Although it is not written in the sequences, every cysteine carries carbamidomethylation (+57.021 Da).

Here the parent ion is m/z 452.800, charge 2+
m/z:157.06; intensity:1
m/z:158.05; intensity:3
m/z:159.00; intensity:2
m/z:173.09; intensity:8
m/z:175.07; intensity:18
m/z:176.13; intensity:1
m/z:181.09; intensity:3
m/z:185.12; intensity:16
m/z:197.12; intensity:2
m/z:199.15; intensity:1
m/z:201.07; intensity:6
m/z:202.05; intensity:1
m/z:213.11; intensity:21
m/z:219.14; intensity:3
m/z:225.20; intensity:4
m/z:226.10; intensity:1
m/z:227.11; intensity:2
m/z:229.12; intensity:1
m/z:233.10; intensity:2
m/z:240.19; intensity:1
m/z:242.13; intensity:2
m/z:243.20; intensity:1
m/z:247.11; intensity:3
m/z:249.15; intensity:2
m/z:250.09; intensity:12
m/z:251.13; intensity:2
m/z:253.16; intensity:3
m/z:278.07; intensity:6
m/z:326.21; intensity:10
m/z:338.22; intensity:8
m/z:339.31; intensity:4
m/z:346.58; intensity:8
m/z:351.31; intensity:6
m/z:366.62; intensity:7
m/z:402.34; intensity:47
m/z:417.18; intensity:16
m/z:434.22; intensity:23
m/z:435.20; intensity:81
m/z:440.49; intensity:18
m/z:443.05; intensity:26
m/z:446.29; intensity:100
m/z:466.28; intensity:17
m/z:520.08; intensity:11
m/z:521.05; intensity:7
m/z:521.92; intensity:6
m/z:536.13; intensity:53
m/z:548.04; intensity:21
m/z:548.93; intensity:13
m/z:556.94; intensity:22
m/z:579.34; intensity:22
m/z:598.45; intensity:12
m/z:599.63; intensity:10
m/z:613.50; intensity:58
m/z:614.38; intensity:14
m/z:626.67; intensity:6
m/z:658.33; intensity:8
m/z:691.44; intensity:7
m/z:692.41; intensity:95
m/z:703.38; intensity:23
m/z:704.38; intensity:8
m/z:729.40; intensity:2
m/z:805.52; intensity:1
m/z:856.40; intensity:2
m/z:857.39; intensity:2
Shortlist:
1. VILLDVAR(+6), 99%
Theoretical neutral mass: 903.5849 Da; Share of listed intensity explained: 21%; Bonds covered: 5 of 7; Organism: Homo sapiens; Measured neutral mass: 903.585 Da; Residues the ladder does not order: V1-I2, V6-A7
Peaks accounted for: y6 692.41, y5 579.34, b2 213.11, y4 466.28, a2 185.12, b3 326.21, y3 351.31, y1 181.09

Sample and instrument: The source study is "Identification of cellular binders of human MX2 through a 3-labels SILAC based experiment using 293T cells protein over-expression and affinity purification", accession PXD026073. Origin (species): Homo sapiens. Sample conditions: strain: 293T; material: cell lysate; extract: streptavidin affinity purification. Digestion: trypsin. Instrument for these spectra: LTQ Orbitrap Velos. Low-resolution MS/MS; allow 0.5 m/z on fragment masses.